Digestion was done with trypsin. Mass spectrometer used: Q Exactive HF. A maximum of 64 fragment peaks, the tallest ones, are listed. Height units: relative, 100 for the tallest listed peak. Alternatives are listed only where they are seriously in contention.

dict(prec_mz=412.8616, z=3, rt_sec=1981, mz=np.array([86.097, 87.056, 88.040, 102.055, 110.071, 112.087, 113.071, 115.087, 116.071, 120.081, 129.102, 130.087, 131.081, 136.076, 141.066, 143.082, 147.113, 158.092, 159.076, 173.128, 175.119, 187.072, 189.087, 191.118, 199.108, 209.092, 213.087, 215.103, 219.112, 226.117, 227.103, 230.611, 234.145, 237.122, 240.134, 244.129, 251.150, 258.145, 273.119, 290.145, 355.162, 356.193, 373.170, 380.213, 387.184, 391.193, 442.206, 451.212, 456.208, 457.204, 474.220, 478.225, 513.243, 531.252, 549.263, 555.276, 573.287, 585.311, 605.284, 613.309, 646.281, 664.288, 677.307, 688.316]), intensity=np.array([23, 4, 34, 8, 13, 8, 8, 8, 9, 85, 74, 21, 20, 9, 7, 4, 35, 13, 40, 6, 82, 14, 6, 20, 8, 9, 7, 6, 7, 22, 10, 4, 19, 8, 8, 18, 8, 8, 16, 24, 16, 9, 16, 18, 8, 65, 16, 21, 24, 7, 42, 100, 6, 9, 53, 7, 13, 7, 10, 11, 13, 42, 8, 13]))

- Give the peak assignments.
  478.225: y4, 175.119: y1, 391.193: y3, 549.263: y5, 664.288: y6, 474.220: b4, 159.076: internal-AS, 88.040: a1, 456.208: b4-H2O, 290.145: y2, 226.117: b2-H2O, 131.081: internal-AS-CO, 244.129: b2, 373.170: b3, 273.119: y2-NH3, 355.162: b3-H2O, 187.072: internal-DA, 158.092: y1-NH3, 573.287: b5, 688.316: b6, 646.281: y6-H2O, 227.103: b2-NH3, 531.252: y5-H2O, 102.055: imm E, 240.134: internal-KE-H2O, 258.145: internal-KE, 112.087: imm R-NH3, 141.066: internal-AS-H2O, 555.276: b5-H2O, 215.103: internal-VD, 189.087: internal-ST, 230.611: y4-H2O²⁺

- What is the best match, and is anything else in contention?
  DKETVDASTDR
Match probability: 99%

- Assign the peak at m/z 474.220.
  Identity of m/z 474.220: b4 - the first 4 residues (DKET), charge 1+.

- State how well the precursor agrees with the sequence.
  Calculated m/z: 412.8616; error: 0.0 ppm.